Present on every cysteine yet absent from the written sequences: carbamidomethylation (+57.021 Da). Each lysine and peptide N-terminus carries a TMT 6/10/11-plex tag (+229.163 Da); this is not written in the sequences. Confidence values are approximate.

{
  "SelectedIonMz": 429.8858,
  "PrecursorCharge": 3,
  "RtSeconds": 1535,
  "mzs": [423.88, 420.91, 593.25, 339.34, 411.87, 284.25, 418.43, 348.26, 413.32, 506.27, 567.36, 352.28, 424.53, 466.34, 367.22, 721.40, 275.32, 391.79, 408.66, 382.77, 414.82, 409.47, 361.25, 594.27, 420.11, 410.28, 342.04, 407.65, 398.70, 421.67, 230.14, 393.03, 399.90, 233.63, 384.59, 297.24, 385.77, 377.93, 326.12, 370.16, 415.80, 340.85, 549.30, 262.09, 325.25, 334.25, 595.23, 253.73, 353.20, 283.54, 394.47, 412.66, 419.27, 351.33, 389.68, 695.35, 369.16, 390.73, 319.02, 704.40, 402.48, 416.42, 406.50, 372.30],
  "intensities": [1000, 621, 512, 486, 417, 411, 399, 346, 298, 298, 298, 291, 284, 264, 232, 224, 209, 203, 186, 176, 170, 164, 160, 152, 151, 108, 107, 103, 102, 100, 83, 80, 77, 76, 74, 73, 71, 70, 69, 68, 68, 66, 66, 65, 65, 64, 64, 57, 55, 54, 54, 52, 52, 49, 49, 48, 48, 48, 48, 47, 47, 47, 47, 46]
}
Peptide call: HVTQSGCNR
Conf.: confident
Modified residues: only the fixed ones; Theoretical neutral mass: 1286.6353 Da; Precursor error: +0.2 ppm; From protein: Zinc finger E-box-binding homeobox 1 (ZEB1, P37275); Species: Homo sapiens; Residues the ladder does not order: G6-R9
Peak annotations:
253.73  y4^2
284.25  b3^2
297.24  y5^2
339.34  a1 or b4-18^2
348.26  b4^2
352.28  y6-18^2
361.25  y6^2
367.22  b1
382.77  b5-18^2
391.79  b5^2
411.87  y7^2
423.88  precursor-18^3
466.34  b2
506.27  y4
567.36  b3
593.25  y5
594.27  y5 iso1
695.35  b4
721.40  y6

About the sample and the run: Taxon: Homo sapiens. Protein digestion was performed with trypsin. Acquired on Orbitrap Fusion with CID. Fragment masses are of low resolution, good to about 0.5 m/z.